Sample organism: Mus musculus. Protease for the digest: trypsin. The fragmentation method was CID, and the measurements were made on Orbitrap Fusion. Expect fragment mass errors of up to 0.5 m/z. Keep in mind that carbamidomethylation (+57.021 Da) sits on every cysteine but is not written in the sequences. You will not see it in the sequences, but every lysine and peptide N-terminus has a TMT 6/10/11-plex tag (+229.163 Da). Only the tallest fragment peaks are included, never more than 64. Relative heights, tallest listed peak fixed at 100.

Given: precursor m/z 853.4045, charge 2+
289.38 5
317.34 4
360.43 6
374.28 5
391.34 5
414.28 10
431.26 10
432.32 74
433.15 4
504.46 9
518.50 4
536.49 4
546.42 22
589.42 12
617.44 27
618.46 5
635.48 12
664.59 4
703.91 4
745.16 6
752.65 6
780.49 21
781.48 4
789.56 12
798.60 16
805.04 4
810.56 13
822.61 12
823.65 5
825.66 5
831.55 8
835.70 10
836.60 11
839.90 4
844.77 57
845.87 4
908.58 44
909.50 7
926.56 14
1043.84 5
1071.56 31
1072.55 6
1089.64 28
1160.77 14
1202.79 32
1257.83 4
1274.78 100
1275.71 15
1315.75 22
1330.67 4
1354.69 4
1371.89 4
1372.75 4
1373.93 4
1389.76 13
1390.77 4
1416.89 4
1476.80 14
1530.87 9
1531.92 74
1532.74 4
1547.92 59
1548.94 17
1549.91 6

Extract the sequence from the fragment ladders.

Since the precursor at m/z 853.4045 has charge 2+, its neutral mass is 1704.794 Da.

y ladder, starting at 19.018 for water plus a proton, read from the C-terminus:
y(n) 391.34: +372.32 = a gap consistent with W + W
y(n) 504.46: +113.12 = L/I
y(n) 635.48: +131.02 = M
y(n) 798.60: +163.12 = Y
y(n) 926.56: +127.96 = Q
y(n) 1089.64: +163.08 = Y
y(n) 1160.77: +71.13 = A
y(n) 1274.78: +114.01 = N
y(n) 1389.76: +114.98 = D
Spacing between the final y ion and MH+: 316.04 = S with the terminal +229.16

b series, read from the N-terminus, beginning at a proton (1.007):
b1 317.34: +316.33 = S with the terminal +229.16
b2 432.32: +114.98 = D
b3 546.42: +114.10 = N
b4 617.44: +71.02 = A
b5 780.49: +163.05 = Y
b6 908.58: +128.09 = Q
b7 1071.56: +162.98 = Y
b8 1202.79: +131.23 = M
b9 1315.75: +112.96 = L/I
b10 1416.89: +101.14 = T
b11 1531.92: +115.03 = D
The whole peptide (MH+ - H2O) lies 155.87 above the last b ion, matching R

The spectrum is assigned to SDNAYQYMLTDR, calculated mass 1704.798 Da. The masses do not tell L from I, so that choice is not read from the ladders.

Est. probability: 0.99
Labelled peaks: 391.34 [y3+], 504.46 [y4+], 635.48 [y5+], 798.60 [y6+], 926.56 [y7+], 1089.64 [y8+], 1160.77 [y9+], 1274.78 [y10+], 1389.76 [y11+], 317.34 [b1+], 432.32 [b2+], 546.42 [b3+], 617.44 [b4+], 780.49 [b5+], 908.58 [b6+], 1071.56 [b7+], 1202.79 [b8+], 1315.75 [b9+], 1416.89 [b10+], 1531.92 [b11+], 374.28 [y3-NH3+], 1257.83 [y10-NH3+], 1371.89 [y11-H2O+], 414.28 [b2-H2O+], 289.38 [a1+], 518.50 [a3+], 589.42 [a4+], 752.65 [a5+], 844.77 [precursor-H2O++], 433.15 [b2+ iso1], 1275.71 [y10+ iso1], 1390.77 [y11+ iso1], 1532.74 [b11+ iso1]